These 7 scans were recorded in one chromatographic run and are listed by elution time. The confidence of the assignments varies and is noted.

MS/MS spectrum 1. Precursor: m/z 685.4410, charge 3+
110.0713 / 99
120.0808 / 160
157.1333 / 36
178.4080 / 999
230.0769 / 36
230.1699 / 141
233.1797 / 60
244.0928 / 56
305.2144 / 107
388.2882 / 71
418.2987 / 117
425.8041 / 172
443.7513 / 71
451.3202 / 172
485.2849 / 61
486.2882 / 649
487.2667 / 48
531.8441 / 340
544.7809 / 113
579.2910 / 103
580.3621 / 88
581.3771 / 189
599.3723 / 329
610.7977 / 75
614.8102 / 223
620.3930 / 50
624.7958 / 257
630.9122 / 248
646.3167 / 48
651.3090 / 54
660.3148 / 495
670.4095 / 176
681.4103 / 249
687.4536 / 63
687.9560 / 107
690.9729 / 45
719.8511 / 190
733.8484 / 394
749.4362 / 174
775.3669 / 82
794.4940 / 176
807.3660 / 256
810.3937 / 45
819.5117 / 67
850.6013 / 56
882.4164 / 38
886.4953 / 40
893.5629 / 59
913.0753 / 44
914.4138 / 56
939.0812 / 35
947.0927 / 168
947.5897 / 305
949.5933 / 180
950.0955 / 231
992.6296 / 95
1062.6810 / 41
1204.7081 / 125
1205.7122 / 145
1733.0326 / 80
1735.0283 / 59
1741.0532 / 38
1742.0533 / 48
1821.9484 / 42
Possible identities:
1. [TMTpro]-LK[TMTpro]PDVVITEK[TMTpro], 99%
Calculated mass: 2053.2969 Da; Precursor mass error: +2.1 ppm; Precursor neutral mass: 2053.301 Da
Ion assignments:
110.0713 / 99 unassigned
120.0808 / 160 unassigned
157.1333 / 36 unassigned
178.4080 / 999 unassigned
230.0769 / 36 unassigned
230.1699 / 141 unassigned
233.1797 / 60 unassigned
244.0928 / 56 unassigned
305.2144 / 107 tag ion
388.2882 / 71 unassigned
418.2987 / 117 b_1
425.8041 / 172 b_2++
443.7513 / 71 unassigned
451.3202 / 172 y_1
485.2849 / 61 unassigned
486.2882 / 649 unassigned
487.2667 / 48 unassigned
531.8441 / 340 b_4++
544.7809 / 113 unassigned
579.2910 / 103 unassigned
580.3621 / 88 y_2
581.3771 / 189 b_5++
599.3723 / 329 unassigned
610.7977 / 75 unassigned
614.8102 / 223 unassigned
620.3930 / 50 unassigned
624.7958 / 257 unassigned
630.9122 / 248 b_6++
646.3167 / 48 unassigned
651.3090 / 54 unassigned
660.3148 / 495 unassigned
670.4095 / 176 unassigned
681.4103 / 249 y_3
687.4536 / 63 b_7++
687.9560 / 107 unassigned
690.9729 / 45 unassigned
719.8511 / 190 unassigned
733.8484 / 394 unassigned
749.4362 / 174 unassigned
775.3669 / 82 unassigned
794.4940 / 176 y_4
807.3660 / 256 unassigned
810.3937 / 45 unassigned
819.5117 / 67 unassigned
850.6013 / 56 b_2
882.4164 / 38 unassigned
886.4953 / 40 unassigned
893.5629 / 59 y_5
913.0753 / 44 unassigned
914.4138 / 56 unassigned
939.0812 / 35 unassigned
947.0927 / 168 unassigned
947.5897 / 305 unassigned
949.5933 / 180 unassigned
950.0955 / 231 unassigned
992.6296 / 95 y_6
1062.6810 / 41 b_4
1204.7081 / 125 y_8
1205.7122 / 145 y_8 isotope
1733.0326 / 80 unassigned
1735.0283 / 59 unassigned
1741.0532 / 38 unassigned
1742.0533 / 48 unassigned
1821.9484 / 42 unassigned

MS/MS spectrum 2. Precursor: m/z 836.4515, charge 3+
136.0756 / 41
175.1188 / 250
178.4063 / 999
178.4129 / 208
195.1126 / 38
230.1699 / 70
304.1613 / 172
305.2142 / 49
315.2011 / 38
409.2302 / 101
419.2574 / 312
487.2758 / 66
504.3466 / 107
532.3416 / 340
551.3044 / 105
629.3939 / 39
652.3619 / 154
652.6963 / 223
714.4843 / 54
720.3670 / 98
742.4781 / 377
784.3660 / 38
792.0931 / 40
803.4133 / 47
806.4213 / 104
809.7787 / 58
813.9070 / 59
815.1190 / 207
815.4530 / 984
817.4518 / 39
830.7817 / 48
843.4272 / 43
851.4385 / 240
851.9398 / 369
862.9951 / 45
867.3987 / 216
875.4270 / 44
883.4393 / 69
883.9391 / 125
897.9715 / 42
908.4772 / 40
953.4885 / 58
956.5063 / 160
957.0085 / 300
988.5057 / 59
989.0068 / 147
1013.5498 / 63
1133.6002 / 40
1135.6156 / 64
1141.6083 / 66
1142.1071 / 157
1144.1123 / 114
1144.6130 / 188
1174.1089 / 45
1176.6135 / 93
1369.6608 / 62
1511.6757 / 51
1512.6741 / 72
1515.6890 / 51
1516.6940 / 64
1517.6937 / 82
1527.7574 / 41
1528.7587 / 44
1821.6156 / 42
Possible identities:
1. [TMTpro]-NLPLPPPPPPR[Methyl]GGDLM[Oxidation]AYDR, 30%
Precursor neutral mass: 2506.333 Da
Ion assignments:
136.0756 / 41 immonium Y
175.1188 / 250 y_1
178.4063 / 999 unassigned
178.4129 / 208 unassigned
195.1126 / 38 unassigned
230.1699 / 70 unassigned
304.1613 / 172 unassigned
305.2142 / 49 tag ion
315.2011 / 38 unassigned
409.2302 / 101 unassigned
419.2574 / 312 b_1
487.2758 / 66 unassigned
504.3466 / 107 a_2
532.3416 / 340 b_2
551.3044 / 105 unassigned
629.3939 / 39 b_3
652.3619 / 154 unassigned
652.6963 / 223 unassigned
714.4843 / 54 a_4
720.3670 / 98 y_6-CH4SO
742.4781 / 377 b_4
784.3660 / 38 y_6
792.0931 / 40 unassigned
803.4133 / 47 unassigned
806.4213 / 104 unassigned
809.7787 / 58 unassigned
813.9070 / 59 unassigned
815.1190 / 207 p-CH4SO+++
815.4530 / 984 unassigned
817.4518 / 39 unassigned
830.7817 / 48 p-NH3+++
843.4272 / 43 unassigned
851.4385 / 240 y_16-CH4SO++
851.9398 / 369 y_16-CH4SO++ isotope
862.9951 / 45 unassigned
867.3987 / 216 unassigned
875.4270 / 44 unassigned
883.4393 / 69 y_16++
883.9391 / 125 y_16++ isotope
897.9715 / 42 unassigned
908.4772 / 40 unassigned
953.4885 / 58 unassigned
956.5063 / 160 y_18-CH4SO++
957.0085 / 300 y_18-CH4SO++ isotope
988.5057 / 59 y_18++
989.0068 / 147 unassigned
1013.5498 / 63 unassigned
1133.6002 / 40 unassigned
1135.6156 / 64 unassigned
1141.6083 / 66 unassigned
1142.1071 / 157 unassigned
1144.1123 / 114 unassigned
1144.6130 / 188 unassigned
1174.1089 / 45 unassigned
1176.6135 / 93 unassigned
1369.6608 / 62 unassigned
1511.6757 / 51 unassigned
1512.6741 / 72 unassigned
1515.6890 / 51 unassigned
1516.6940 / 64 unassigned
1517.6937 / 82 unassigned
1527.7574 / 41 unassigned
1528.7587 / 44 unassigned
1821.6156 / 42 unassigned

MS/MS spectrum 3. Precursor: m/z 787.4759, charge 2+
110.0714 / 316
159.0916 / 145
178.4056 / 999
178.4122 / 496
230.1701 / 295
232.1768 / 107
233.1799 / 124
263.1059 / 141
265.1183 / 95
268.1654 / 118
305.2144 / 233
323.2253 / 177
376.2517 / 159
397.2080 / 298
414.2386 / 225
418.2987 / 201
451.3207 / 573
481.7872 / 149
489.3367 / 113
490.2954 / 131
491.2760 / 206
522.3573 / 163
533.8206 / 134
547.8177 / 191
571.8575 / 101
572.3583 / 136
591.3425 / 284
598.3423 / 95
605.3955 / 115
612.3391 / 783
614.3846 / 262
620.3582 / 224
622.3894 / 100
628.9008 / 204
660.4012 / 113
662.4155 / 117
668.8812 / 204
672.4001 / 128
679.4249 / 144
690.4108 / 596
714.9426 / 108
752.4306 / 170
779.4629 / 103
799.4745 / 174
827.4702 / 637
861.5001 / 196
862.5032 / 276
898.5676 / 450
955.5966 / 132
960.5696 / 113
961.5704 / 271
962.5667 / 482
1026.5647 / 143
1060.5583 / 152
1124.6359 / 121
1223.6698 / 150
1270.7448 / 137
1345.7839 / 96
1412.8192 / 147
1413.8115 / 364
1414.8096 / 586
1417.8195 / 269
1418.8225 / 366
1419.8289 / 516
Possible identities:
1. [TMTpro]-LSDLQVYK[TMTpro], 65%
Precursor neutral mass: 1572.937 Da
Ion assignments:
110.0714 / 316 unassigned
159.0916 / 145 unassigned
178.4056 / 999 unassigned
178.4122 / 496 unassigned
230.1701 / 295 unassigned
232.1768 / 107 unassigned
233.1799 / 124 unassigned
263.1059 / 141 unassigned
265.1183 / 95 unassigned
268.1654 / 118 unassigned
305.2144 / 233 tag ion
323.2253 / 177 unassigned
376.2517 / 159 unassigned
397.2080 / 298 unassigned
414.2386 / 225 unassigned
418.2987 / 201 b_1
451.3207 / 573 y_1
481.7872 / 149 unassigned
489.3367 / 113 unassigned
490.2954 / 131 unassigned
491.2760 / 206 unassigned
522.3573 / 163 unassigned
533.8206 / 134 unassigned
547.8177 / 191 unassigned
571.8575 / 101 unassigned
572.3583 / 136 unassigned
591.3425 / 284 unassigned
598.3423 / 95 unassigned
605.3955 / 115 unassigned
612.3391 / 783 unassigned
614.3846 / 262 y_2
620.3582 / 224 b_3
622.3894 / 100 unassigned
628.9008 / 204 unassigned
660.4012 / 113 unassigned
662.4155 / 117 unassigned
668.8812 / 204 unassigned
672.4001 / 128 unassigned
679.4249 / 144 unassigned
690.4108 / 596 unassigned
714.9426 / 108 unassigned
752.4306 / 170 unassigned
779.4629 / 103 unassigned
799.4745 / 174 unassigned
827.4702 / 637 unassigned
861.5001 / 196 b_5
862.5032 / 276 unassigned
898.5676 / 450 unassigned
955.5966 / 132 unassigned
960.5696 / 113 b_6
961.5704 / 271 unassigned
962.5667 / 482 unassigned
1026.5647 / 143 unassigned
1060.5583 / 152 unassigned
1124.6359 / 121 unassigned
1223.6698 / 150 unassigned
1270.7448 / 137 unassigned
1345.7839 / 96 unassigned
1412.8192 / 147 unassigned
1413.8115 / 364 unassigned
1414.8096 / 586 unassigned
1417.8195 / 269 unassigned
1418.8225 / 366 unassigned
1419.8289 / 516 unassigned

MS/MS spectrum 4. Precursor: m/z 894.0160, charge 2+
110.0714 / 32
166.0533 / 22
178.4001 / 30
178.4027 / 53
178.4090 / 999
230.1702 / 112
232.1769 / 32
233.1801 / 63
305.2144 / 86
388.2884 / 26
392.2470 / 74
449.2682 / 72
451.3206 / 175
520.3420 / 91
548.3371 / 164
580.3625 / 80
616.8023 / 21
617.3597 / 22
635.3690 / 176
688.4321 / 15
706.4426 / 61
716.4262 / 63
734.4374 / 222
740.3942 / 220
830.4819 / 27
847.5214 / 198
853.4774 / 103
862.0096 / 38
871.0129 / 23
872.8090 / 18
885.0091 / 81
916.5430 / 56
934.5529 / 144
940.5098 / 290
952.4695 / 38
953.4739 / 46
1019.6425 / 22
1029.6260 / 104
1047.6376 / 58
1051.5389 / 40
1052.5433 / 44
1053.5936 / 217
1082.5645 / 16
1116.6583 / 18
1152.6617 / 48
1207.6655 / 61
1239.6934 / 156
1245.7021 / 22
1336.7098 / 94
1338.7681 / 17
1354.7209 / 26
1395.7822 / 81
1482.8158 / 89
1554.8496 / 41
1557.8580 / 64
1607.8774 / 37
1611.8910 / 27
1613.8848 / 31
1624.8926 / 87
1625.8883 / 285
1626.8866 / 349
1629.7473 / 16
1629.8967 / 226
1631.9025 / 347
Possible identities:
1. [TMTpro]-SGVSVLSLC[Carbamidomethyl]EK[TMTpro], 99%
Calculated mass: 1786.0156 Da; Precursor mass error: +1.1 ppm; Precursor neutral mass: 1786.017 Da
Ion assignments:
110.0714 / 32 unassigned
166.0533 / 22 unassigned
178.4001 / 30 unassigned
178.4027 / 53 unassigned
178.4090 / 999 unassigned
230.1702 / 112 unassigned
232.1769 / 32 unassigned
233.1801 / 63 unassigned
305.2144 / 86 tag ion
388.2884 / 26 unassigned
392.2470 / 74 b_1
449.2682 / 72 b_2
451.3206 / 175 y_1
520.3420 / 91 a_3
548.3371 / 164 b_3
580.3625 / 80 y_2
616.8023 / 21 unassigned
617.3597 / 22 b_4-H2O
635.3690 / 176 b_4
688.4321 / 15 unassigned
706.4426 / 61 a_5
716.4262 / 63 b_5-H2O
734.4374 / 222 b_5
740.3942 / 220 y_3
830.4819 / 27 unassigned
847.5214 / 198 b_6
853.4774 / 103 y_4
862.0096 / 38 unassigned
871.0129 / 23 unassigned
872.8090 / 18 unassigned
885.0091 / 81 p-H2O++
916.5430 / 56 b_7-H2O
934.5529 / 144 b_7
940.5098 / 290 y_5
952.4695 / 38 unassigned
953.4739 / 46 unassigned
1019.6425 / 22 a_8
1029.6260 / 104 b_8-H2O
1047.6376 / 58 b_8
1051.5389 / 40 unassigned
1052.5433 / 44 unassigned
1053.5936 / 217 y_6
1082.5645 / 16 unassigned
1116.6583 / 18 unassigned
1152.6617 / 48 y_7
1207.6655 / 61 b_9
1239.6934 / 156 y_8
1245.7021 / 22 unassigned
1336.7098 / 94 b_10
1338.7681 / 17 y_9
1354.7209 / 26 unassigned
1395.7822 / 81 y_10
1482.8158 / 89 unassigned
1554.8496 / 41 unassigned
1557.8580 / 64 unassigned
1607.8774 / 37 unassigned
1611.8910 / 27 unassigned
1613.8848 / 31 unassigned
1624.8926 / 87 unassigned
1625.8883 / 285 unassigned
1626.8866 / 349 unassigned
1629.7473 / 16 unassigned
1629.8967 / 226 unassigned
1631.9025 / 347 unassigned

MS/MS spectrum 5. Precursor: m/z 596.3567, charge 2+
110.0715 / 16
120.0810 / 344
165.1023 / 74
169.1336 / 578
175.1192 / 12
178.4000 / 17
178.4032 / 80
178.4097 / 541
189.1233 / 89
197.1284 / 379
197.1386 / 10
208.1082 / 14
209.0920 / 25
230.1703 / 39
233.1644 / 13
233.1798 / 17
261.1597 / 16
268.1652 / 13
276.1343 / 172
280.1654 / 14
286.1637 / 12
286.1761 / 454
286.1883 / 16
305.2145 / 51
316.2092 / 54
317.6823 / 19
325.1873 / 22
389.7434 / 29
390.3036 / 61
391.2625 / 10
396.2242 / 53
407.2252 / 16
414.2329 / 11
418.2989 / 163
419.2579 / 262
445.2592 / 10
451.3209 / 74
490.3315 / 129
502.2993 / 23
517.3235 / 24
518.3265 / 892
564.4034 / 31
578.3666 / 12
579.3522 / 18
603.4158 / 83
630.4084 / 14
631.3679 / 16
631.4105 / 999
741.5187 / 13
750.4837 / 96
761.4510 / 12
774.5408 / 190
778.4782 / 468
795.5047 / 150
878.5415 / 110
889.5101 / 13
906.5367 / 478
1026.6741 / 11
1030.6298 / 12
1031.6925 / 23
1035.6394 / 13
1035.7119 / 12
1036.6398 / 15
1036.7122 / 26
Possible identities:
1. [TMTpro]-NVIFQPVA, 99%
Calculated mass: 1190.6984 Da; Precursor mass error: +0.4 ppm; Precursor neutral mass: 1190.699 Da
Ion assignments:
110.0715 / 16 unassigned
120.0810 / 344 immonium F
165.1023 / 74 unassigned
169.1336 / 578 internal-PV-CO
175.1192 / 12 unassigned
178.4000 / 17 unassigned
178.4032 / 80 unassigned
178.4097 / 541 unassigned
189.1233 / 89 y_2
197.1284 / 379 internal-PV
197.1386 / 10 unassigned
208.1082 / 14 unassigned
209.0920 / 25 unassigned
230.1703 / 39 unassigned
233.1644 / 13 internal-IF-CO
233.1798 / 17 unassigned
261.1597 / 16 internal-IF
268.1652 / 13 y_3-H2O
276.1343 / 172 internal-FQ
280.1654 / 14 unassigned
286.1637 / 12 unassigned
286.1761 / 454 y_3
286.1883 / 16 unassigned
305.2145 / 51 tag ion
316.2092 / 54 unassigned
317.6823 / 19 unassigned
325.1873 / 22 internal-QPV
389.7434 / 29 unassigned
390.3036 / 61 unassigned
391.2625 / 10 a_1
396.2242 / 53 y_4-H2O
407.2252 / 16 unassigned
414.2329 / 11 y_4
418.2989 / 163 unassigned
419.2579 / 262 b_1
445.2592 / 10 unassigned
451.3209 / 74 unassigned
490.3315 / 129 a_2
502.2993 / 23 unassigned
517.3235 / 24 unassigned
518.3265 / 892 b_2
564.4034 / 31 unassigned
578.3666 / 12 unassigned
579.3522 / 18 unassigned
603.4158 / 83 a_3
630.4084 / 14 unassigned
631.3679 / 16 unassigned
631.4105 / 999 b_3
741.5187 / 13 unassigned
750.4837 / 96 a_4
761.4510 / 12 b_4-NH3
774.5408 / 190 unassigned
778.4782 / 468 b_4
795.5047 / 150 unassigned
878.5415 / 110 a_5
889.5101 / 13 b_5-NH3
906.5367 / 478 b_5
1026.6741 / 11 unassigned
1030.6298 / 12 unassigned
1031.6925 / 23 unassigned
1035.6394 / 13 unassigned
1035.7119 / 12 unassigned
1036.6398 / 15 unassigned
1036.7122 / 26 unassigned

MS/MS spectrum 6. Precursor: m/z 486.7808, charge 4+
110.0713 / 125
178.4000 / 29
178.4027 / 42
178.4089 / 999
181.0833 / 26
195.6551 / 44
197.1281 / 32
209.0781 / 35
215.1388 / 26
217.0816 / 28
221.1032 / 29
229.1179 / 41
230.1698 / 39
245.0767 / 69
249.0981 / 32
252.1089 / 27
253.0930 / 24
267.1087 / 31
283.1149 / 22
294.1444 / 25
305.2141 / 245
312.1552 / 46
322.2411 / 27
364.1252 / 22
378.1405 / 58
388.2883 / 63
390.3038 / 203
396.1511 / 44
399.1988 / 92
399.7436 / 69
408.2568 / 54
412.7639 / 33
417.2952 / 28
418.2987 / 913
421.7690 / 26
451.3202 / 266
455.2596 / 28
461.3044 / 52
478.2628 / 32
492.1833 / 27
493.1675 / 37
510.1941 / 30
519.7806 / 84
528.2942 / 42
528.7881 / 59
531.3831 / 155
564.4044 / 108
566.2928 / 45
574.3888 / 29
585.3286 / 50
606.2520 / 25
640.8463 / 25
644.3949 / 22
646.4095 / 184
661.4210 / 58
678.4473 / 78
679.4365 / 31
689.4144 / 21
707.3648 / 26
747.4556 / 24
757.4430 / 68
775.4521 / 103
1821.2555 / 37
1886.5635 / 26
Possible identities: not identified
Precursor neutral mass: 1943.094 Da

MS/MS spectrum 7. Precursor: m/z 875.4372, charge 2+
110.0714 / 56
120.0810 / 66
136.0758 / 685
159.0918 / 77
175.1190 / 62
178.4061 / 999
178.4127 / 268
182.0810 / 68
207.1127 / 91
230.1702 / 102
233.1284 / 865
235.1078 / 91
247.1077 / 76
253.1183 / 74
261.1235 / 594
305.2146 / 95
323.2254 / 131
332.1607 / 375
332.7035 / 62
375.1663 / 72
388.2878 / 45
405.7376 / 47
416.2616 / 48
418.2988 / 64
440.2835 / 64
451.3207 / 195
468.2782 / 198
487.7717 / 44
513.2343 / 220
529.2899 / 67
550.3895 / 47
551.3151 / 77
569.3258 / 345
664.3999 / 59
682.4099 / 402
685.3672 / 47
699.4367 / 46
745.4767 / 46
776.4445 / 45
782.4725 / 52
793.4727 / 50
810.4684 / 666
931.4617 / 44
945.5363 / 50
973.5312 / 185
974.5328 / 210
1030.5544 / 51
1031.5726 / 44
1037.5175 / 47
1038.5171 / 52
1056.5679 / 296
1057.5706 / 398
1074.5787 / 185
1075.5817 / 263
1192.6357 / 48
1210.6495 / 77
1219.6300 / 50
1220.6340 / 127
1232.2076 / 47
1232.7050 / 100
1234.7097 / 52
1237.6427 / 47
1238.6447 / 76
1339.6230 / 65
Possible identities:
1. [TMTpro]-YTLQYTYPYAY, 99%
Calculated mass: 1748.8622 Da; Precursor mass error: -1.4 ppm; Precursor neutral mass: 1748.860 Da
Ion assignments:
110.0714 / 56 unassigned
120.0810 / 66 unassigned
136.0758 / 685 immonium Y
159.0918 / 77 unassigned
175.1190 / 62 unassigned
178.4061 / 999 unassigned
178.4127 / 268 unassigned
182.0810 / 68 y_1
207.1127 / 91 unassigned
230.1702 / 102 unassigned
233.1284 / 865 internal-YP-CO
235.1078 / 91 y_2-H2O
247.1077 / 76 unassigned
253.1183 / 74 y_2
261.1235 / 594 internal-YP
305.2146 / 95 tag ion
323.2254 / 131 unassigned
332.1607 / 375 internal-PYA
332.7035 / 62 unassigned
375.1663 / 72 unassigned
388.2878 / 45 unassigned
405.7376 / 47 unassigned
416.2616 / 48 unassigned
418.2988 / 64 unassigned
440.2835 / 64 a_1
451.3207 / 195 unassigned
468.2782 / 198 b_1
487.7717 / 44 unassigned
513.2343 / 220 y_4
529.2899 / 67 unassigned
550.3895 / 47 unassigned
551.3151 / 77 b_2-H2O
569.3258 / 345 b_2
664.3999 / 59 b_3-H2O
682.4099 / 402 b_3
685.3672 / 47 unassigned
699.4367 / 46 unassigned
745.4767 / 46 unassigned
776.4445 / 45 unassigned
782.4725 / 52 a_4
793.4727 / 50 unassigned
810.4684 / 666 b_4
931.4617 / 44 unassigned
945.5363 / 50 a_5
973.5312 / 185 b_5
974.5328 / 210 b_5 isotope
1030.5544 / 51 unassigned
1031.5726 / 44 unassigned
1037.5175 / 47 unassigned
1038.5171 / 52 unassigned
1056.5679 / 296 b_6-H2O
1057.5706 / 398 unassigned
1074.5787 / 185 b_6
1075.5817 / 263 unassigned
1192.6357 / 48 unassigned
1210.6495 / 77 unassigned
1219.6300 / 50 b_7-H2O
1220.6340 / 127 unassigned
1232.2076 / 47 unassigned
1232.7050 / 100 unassigned
1234.7097 / 52 unassigned
1237.6427 / 47 b_7
1238.6447 / 76 unassigned
1339.6230 / 65 unassigned

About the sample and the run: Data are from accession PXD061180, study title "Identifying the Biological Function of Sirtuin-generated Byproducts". Biological source: Homo sapiens. Recorded for this sample: strain: HCT116; material: cell lysate; extract: soluble fraction after 48-58 °C heat gradient; multiplexed treatments: water control, O-acetyl-ADP-ribose, ADP-ribose, nicotinamide, NAD, AMP (1 mM each). The sample was digested using trypsin. Fragmentation: HCD; instrument: Orbitrap Fusion Lumos.